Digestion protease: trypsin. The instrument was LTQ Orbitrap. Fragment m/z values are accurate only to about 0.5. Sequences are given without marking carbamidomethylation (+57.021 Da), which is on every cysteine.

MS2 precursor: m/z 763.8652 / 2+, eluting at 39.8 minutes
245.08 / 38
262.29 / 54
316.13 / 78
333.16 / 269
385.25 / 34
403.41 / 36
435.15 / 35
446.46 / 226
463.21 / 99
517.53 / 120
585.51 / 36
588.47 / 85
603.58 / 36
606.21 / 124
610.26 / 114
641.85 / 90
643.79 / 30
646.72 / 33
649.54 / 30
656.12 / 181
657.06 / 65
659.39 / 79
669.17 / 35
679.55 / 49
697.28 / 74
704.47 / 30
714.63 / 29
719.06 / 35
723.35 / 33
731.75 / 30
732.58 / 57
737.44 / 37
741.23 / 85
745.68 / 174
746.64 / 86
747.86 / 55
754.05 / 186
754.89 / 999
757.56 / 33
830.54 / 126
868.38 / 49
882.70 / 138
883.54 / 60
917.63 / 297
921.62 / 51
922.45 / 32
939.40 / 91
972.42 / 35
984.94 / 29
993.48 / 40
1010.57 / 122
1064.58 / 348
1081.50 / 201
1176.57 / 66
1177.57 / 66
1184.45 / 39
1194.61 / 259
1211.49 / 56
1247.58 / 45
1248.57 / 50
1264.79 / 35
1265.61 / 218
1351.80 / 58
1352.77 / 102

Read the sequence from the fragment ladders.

Precursor m/z 763.8652, charge 2+, neutral mass 1525.716 Da.

y series, read from the C-terminus, beginning at water plus a proton (19.018):
y2 262.29: +243.27 = possibly D + K/Q, or E + N, or G + W, or R + S (order not shown)
y3 333.16: +70.87 = A
y4 446.46: +113.30 = L/I
y5 517.53: +71.07 = A
y6 588.47: +70.94 = A
y7 659.39: +70.92 = A
y9 830.54: +171.15 = possibly G + N (order not shown)
y10 917.63: +87.09 = S
y11 1064.58: +146.95 = F
From the final y ion to the full peptide (MH+): 462.14 = a gap that this step does not resolve

Starting from a proton (1.007), the b series reads from the N-terminus:
b? 463.21: +462.20 = a gap that this step does not resolve
b? 610.26: +147.05 = F
b? 697.28: +87.02 = S
b? 868.38: +171.10 = possibly G + N (order not shown)
b? 939.40: +71.02 = A
b? 1010.57: +71.17 = A
b? 1081.50: +70.93 = A
b? 1194.61: +113.11 = L/I
b? 1265.61: +71.00 = A
b? 1352.77: +87.16 = S
Beyond the last b ion, up to the whole peptide (MH+, less water): 155.94 = R

That gives [462.20 Da]FS[171.10 Da]AAALASR; these steps do not settle the rest. Each L may be isoleucine.

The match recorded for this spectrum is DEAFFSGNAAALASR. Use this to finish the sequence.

462.20 Da is DEAF, whose residues add up to 462.175.
171.10 Da is GN, whose residues add up to 171.064.
Peptide mass: 1525.716 Da (calculated).

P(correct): 0.99
Peak labels: y2 (262.29) | y3 (333.16) | a4 (435.15) | y4 (446.46) | b4 (463.21) | y5 (517.53) | y6 (588.47) | y12++ (606.21) | b5 (610.26) | y13++ (641.85) | y7 (659.39) | b6 (697.28) | prec-H2O++ (754.89) | y9 (830.54) | b8 (868.38) | y10 (917.63) | b9 (939.40) | b10-NH3 (993.48) | b10 (1010.57) | y11 (1064.58) | b11 (1081.50) | b12-H2O (1176.57) | b12 (1194.61) | b13-H2O (1247.58) | b13-NH3 (1248.57) | y13-H2O (1264.79) | b13 (1265.61) | b14 (1352.77)